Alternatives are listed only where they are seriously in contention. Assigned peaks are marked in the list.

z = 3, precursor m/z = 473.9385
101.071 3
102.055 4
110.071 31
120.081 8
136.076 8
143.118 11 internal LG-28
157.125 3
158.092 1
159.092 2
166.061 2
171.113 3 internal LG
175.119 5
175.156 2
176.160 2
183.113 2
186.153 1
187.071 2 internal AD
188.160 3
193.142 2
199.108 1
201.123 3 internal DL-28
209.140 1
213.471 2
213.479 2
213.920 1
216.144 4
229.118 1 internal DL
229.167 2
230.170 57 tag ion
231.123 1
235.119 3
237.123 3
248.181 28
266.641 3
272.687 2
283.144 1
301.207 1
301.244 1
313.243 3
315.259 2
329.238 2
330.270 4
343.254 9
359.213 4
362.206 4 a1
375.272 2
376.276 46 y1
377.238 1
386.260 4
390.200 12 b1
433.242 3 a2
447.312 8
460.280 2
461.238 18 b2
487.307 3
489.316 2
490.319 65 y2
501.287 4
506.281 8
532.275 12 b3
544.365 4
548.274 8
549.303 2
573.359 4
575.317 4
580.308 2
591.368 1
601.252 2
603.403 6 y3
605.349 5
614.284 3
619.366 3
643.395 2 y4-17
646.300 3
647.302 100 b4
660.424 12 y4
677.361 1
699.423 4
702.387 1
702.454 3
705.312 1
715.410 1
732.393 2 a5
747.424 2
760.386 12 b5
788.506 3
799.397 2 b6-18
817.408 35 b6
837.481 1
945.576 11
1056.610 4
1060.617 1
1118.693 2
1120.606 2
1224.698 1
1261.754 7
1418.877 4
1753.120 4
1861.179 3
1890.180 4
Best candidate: (tmt)-C(cam)AADLGLNK(tmt) [99%]
Elemental formula: C55[13C]8H108N14[15N]2O18S
Matched intensity: 58%
Taxon: Homo sapiens
Measured neutral mass: 1418.794 Da
Residues the ladder does not order: none

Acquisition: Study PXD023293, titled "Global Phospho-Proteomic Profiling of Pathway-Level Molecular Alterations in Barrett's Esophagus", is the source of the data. The sample derives from Homo sapiens. Conditions of this sample: material: esophageal biopsy; multiplexed: Barrett's esophagus, paired adjacent normal and non-Barrett's control biopsies. The digest was prepared with trypsin. Data were collected on Q Exactive HF-X. Fragment peaks have been charge-reduced to 1+ wherever their charge could be determined.